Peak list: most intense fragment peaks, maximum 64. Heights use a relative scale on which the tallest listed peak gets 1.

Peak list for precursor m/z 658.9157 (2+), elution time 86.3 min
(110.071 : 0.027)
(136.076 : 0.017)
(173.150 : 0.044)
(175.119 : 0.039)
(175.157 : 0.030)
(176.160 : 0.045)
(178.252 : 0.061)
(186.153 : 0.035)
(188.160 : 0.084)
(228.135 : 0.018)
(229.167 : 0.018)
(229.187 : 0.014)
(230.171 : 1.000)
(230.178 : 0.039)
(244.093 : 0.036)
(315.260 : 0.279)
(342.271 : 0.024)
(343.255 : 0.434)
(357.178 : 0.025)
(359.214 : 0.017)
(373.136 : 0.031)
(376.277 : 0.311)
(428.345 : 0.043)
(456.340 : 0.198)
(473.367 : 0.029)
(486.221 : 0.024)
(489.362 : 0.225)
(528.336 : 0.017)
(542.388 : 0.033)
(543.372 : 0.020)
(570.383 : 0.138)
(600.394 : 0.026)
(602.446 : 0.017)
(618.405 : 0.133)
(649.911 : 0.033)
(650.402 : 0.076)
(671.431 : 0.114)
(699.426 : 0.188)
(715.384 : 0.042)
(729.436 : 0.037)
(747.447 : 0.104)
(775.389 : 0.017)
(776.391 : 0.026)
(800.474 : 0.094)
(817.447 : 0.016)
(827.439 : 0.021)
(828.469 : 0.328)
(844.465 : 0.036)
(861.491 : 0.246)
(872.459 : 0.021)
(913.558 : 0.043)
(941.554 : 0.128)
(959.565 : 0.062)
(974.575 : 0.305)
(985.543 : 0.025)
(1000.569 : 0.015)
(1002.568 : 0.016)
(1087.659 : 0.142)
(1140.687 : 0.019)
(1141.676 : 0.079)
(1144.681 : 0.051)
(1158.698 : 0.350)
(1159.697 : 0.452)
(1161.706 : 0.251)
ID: [+229.1629]-LLNEELK[+229.1629]
Estimated probability: 0.99
Competing matches: -
Chemical formula: C54[13C]8H107N11[15N]2O17
Bond coverage: 6 of 6
Precursor neutral mass: 1315.817 Da
Ion assignments: tag ion at 230.171; b1 at 343.255; b5 at 828.469; y1 at 376.277; y6 at 974.575; a1 at 315.260; y5 at 861.491; y2 at 489.362; b2 at 456.340; b4 at 699.426; b3 at 570.383; y3 at 618.405; b6 at 941.554; a4 at 671.431; y4 at 747.447; a5 at 800.474; p-17^2+ at 650.402; a2 at 428.345; a6 at 913.558; y4-18 at 729.436; int(NE) at 244.093; y5-17 at 844.465; a3 at 542.388; p-18^2+ at 649.911; int(NEE) at 373.136; y3-18 at 600.394; int(LNE) at 357.178; int(LNEE) at 486.221; int(LN) at 228.135

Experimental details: Organism(s): Desulfitobacterium hafniense DCB-2. Experimental condition: strain: DCB-2; material: cells; extract: OFF-Gel peptide fraction; fraction: 01. Proteins were cut into peptides with trypsin. Fragment spectra were generated by HCD and measured on Orbitrap Fusion Lumos.